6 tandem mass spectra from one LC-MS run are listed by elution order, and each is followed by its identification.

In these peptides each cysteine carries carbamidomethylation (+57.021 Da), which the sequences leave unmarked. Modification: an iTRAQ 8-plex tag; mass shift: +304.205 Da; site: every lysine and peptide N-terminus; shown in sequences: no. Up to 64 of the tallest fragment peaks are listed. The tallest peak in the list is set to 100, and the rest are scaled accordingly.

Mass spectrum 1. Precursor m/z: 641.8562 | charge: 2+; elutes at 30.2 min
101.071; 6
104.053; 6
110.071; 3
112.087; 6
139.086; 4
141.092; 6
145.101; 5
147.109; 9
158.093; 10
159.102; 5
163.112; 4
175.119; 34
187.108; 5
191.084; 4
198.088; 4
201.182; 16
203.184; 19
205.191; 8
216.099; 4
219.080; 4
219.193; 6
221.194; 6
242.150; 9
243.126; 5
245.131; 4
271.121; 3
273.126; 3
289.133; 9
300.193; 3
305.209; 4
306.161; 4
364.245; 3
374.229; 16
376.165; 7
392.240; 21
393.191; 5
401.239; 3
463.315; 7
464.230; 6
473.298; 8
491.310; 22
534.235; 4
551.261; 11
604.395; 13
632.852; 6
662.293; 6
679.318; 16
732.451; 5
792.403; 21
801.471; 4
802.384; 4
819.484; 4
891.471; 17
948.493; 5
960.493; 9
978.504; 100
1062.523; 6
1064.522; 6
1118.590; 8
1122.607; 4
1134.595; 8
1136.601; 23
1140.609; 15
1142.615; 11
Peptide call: SVIQSASMR, probability 0.99
Formula: C46[13C]7H95N16[15N]O17S | Calculated monoisotopic mass: 1281.7018 Da | Protein's organism: Capra hircus | Observed mass: 1281.698 Da
Assignments: immonium Q = 101.071; immonium M = 104.053; immonium R-NH3 = 112.087; y1-NH3 = 158.093; y1 = 175.119; internal-SM-CO = 191.084; internal-QS-H2O = 198.088; internal-QS = 216.099; internal-SM = 219.080; internal-IQ = 242.150; y2-NH3 = 289.133; y2 = 306.161; a1 = 364.245; y3-NH3 = 376.165; b1 = 392.240; y3 = 393.191; a2 = 463.315; y4 = 464.230; b2-H2O = 473.298; b2 = 491.310; y5-NH3 = 534.235; y5 = 551.261; b3 = 604.395; parent-H2O^2+ = 632.852; y6-NH3 = 662.293; y6 = 679.318; b4 = 732.451; y7 = 792.403; b5-H2O = 801.471; b5 = 819.484; y8 = 891.471

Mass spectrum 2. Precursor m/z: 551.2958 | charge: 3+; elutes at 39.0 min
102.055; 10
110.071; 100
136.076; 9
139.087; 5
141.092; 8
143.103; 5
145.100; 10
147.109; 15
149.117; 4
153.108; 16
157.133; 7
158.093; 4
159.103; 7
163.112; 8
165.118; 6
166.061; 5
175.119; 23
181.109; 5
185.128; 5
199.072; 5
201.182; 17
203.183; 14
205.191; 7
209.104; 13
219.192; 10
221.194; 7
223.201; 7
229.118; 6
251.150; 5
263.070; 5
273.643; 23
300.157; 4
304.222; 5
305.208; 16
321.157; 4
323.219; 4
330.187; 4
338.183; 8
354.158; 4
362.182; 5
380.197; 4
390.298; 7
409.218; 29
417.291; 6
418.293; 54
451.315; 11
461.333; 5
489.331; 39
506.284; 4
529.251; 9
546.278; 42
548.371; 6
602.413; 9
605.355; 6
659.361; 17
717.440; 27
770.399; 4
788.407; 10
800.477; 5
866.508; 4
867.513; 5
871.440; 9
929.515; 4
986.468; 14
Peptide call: LALDM[+15.9949]EIHAYR, probability 0.99
Formula: C66[13C]7H118N19[15N]O21S | Calculated monoisotopic mass: 1650.8706 Da | Observed mass: 1650.866 Da
Assignments: immonium E = 102.055; immonium H = 110.071; immonium Y = 136.076; internal-AL-CO = 157.133; y1-NH3 = 158.093; y1 = 175.119; internal-HA-CO = 181.109; internal-AL = 185.128; internal-HA = 209.104; internal-LD = 229.118; internal-IH = 251.150; internal-DM[+15.9949] = 263.070; y4^2+ = 273.643; internal-ALD = 300.157; y2-NH3 = 321.157; y5^2+ = 330.187; y2 = 338.183; a1 = 390.298; y3 = 409.218; b1 = 418.293; a2 = 461.333; b2 = 489.331; y4-NH3 = 529.251; y4 = 546.278; b3 = 602.413; y5 = 659.361; b4 = 717.440; y6-H2O = 770.399; y6 = 788.407; b5-CH4SO = 800.477; y7-CH4SO = 871.440; y8-CH4SO = 986.468

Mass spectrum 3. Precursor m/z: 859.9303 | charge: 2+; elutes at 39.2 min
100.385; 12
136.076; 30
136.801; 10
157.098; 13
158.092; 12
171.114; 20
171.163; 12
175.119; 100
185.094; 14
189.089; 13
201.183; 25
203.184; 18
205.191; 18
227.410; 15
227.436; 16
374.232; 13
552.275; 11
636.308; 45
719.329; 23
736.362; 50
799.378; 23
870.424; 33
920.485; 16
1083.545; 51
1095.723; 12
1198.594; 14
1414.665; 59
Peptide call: SEDYALPSYVDR, probability 0.99
Formula: C69[13C]7H115N18[15N]O26 | Calculated monoisotopic mass: 1717.8466 Da | Observed mass: 1717.846 Da
Assignments: immonium Y = 136.076; internal-PS-CO = 157.098; y1-NH3 = 158.092; y1 = 175.119; internal-PS = 185.094; y4 = 552.275; b3 = 636.308; y6-NH3 = 719.329; y6 = 736.362; b4 = 799.378; b5 = 870.424; y8 = 920.485; y9 = 1083.545

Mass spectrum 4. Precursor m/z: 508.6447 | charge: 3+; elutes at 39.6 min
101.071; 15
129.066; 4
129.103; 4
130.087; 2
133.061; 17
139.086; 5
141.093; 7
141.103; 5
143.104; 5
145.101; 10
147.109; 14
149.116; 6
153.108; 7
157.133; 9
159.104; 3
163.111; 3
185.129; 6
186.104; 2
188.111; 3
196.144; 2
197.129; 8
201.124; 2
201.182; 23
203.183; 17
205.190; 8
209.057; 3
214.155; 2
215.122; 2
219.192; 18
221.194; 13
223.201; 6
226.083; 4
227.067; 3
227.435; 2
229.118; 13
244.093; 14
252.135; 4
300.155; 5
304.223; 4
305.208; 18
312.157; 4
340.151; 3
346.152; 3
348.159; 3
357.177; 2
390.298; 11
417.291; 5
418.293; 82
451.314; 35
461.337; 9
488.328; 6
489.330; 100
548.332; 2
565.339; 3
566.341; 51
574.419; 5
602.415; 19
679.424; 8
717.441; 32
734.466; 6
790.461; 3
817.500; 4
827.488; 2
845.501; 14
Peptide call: LAIDQIDK, probability 0.99
Formula: C54[13C]14H118N16[15N]2O20 | Calculated monoisotopic mass: 1522.9180 Da | Observed mass: 1522.912 Da
Assignments: immonium Q = 101.071; internal-AI-CO = 157.133; internal-AI = 185.129; internal-ID-CO = 201.124; internal-ID = 229.118; internal-DQ = 244.093; internal-AID = 300.155; intact tag = 305.208; internal-IDQ = 357.177; a1 = 390.298; b1 = 418.293; y1 = 451.314; a2 = 461.337; b2 = 489.330; y2-H2O = 548.332; y2 = 566.341; a3 = 574.419; b3 = 602.415; y3 = 679.424; b4 = 717.441; y4-NH3 = 790.461; a5 = 817.500; b5-H2O = 827.488; b5 = 845.501

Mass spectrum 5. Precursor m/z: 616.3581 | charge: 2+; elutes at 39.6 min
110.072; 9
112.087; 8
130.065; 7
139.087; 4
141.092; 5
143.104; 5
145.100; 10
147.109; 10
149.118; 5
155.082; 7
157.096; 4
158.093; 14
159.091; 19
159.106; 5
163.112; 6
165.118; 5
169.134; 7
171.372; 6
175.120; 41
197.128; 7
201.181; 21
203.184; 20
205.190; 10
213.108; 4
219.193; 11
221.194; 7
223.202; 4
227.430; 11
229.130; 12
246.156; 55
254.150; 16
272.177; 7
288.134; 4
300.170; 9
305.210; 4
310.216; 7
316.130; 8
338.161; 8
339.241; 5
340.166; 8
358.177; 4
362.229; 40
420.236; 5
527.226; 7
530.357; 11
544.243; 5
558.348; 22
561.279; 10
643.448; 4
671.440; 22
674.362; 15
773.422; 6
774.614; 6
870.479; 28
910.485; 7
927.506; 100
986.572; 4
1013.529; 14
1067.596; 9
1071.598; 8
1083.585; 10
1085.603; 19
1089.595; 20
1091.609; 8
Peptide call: GPVLWEAR, probability 0.99
Formula: C50[13C]7H90N15[15N]O14 | Calculated monoisotopic mass: 1230.7028 Da | Protein's organism: Capra hircus | Observed mass: 1230.702 Da
Assignments: immonium R-NH3 = 112.087; y1-NH3 = 158.093; immonium W = 159.091; y1 = 175.120; y2-NH3 = 229.130; y2 = 246.156; y3-NH3 = 358.177; b1 = 362.229; a3 = 530.357; y4-NH3 = 544.243; b3 = 558.348; y4 = 561.279; a4 = 643.448; b4 = 671.440; y5 = 674.362; y6 = 773.422; y7 = 870.479; b6 = 986.572

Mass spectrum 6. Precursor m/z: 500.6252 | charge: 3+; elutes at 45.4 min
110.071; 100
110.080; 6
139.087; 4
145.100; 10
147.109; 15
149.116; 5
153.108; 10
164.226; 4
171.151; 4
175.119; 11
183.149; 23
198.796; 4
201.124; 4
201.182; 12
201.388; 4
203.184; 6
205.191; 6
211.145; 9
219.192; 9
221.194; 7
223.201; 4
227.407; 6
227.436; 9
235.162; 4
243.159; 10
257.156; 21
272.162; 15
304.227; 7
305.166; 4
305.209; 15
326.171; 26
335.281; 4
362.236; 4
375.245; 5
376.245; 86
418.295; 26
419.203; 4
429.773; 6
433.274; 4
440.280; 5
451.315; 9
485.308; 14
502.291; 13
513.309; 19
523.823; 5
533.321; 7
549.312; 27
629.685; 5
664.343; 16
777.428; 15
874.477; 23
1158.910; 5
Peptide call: AHLPLDINFR, probability 0.99
Formula: C62[13C]7H110N19[15N]O17 | Calculated monoisotopic mass: 1498.8563 Da | Protein's organism: Capra hircus | Observed mass: 1498.854 Da
Assignments: immonium H = 110.071; y1 = 175.119; internal-LP-CO = 183.149; internal-LP = 211.145; b2^2+ = 257.156; y2-NH3 = 305.166; internal-PLD = 326.171; b1 = 376.245; y3-NH3 = 419.203; a2 = 485.308; b2 = 513.309; b7-H2O^2+ = 523.823; y4 = 549.312; y5 = 664.343; y6 = 777.428; y7 = 874.477

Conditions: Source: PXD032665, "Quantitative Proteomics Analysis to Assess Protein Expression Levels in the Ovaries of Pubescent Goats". Derived from Capra hircus. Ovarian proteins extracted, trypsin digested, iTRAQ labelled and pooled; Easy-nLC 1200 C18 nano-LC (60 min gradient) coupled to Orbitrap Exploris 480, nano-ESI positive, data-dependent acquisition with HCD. Sample conditions: strain: Anhui white goat; material: ovary; itraq mix: prepubertal and pubertal ovaries. The digest was prepared with trypsin.